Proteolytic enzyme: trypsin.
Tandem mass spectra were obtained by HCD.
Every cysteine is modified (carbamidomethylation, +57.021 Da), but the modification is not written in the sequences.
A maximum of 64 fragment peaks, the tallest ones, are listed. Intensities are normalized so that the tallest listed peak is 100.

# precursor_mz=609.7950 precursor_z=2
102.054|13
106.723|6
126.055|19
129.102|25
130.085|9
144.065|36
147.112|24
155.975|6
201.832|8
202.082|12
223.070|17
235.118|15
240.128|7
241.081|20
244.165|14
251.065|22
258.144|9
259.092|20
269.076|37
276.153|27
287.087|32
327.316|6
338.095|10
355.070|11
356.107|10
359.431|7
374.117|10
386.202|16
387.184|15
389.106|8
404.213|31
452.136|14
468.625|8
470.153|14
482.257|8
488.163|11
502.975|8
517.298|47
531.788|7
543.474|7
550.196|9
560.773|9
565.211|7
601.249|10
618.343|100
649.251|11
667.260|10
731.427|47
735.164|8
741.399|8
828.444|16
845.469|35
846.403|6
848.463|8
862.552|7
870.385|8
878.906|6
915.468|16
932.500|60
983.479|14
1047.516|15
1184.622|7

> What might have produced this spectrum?
- [Acetyl]-EDSNLTLQEK | 0.99

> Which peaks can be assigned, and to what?
102.054 = imm E, 129.102 = y1-H2O, 130.085 = y1-NH3, 144.065 = a1, 147.112 = y1, 202.082 = int. SN, 258.144 = y2-H2O, 259.092 = a2, 269.076 = b2-H2O, 276.153 = y2, 287.087 = b2, 356.107 = b3-H2O, 374.117 = b3, 386.202 = y3-H2O, 387.184 = y3-NH3, 404.213 = y3, 470.153 = b4-H2O, 488.163 = b4, 517.298 = y4, 601.249 = b5, 618.343 = y5, 731.427 = y6, 828.444 = y7-NH3, 845.469 = y7, 915.468 = y8-NH3, 932.500 = y8

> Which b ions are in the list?
b2, b3, b4 and b5.

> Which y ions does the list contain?
y1, y2, y3, y4, y5, y6, y7 and y8.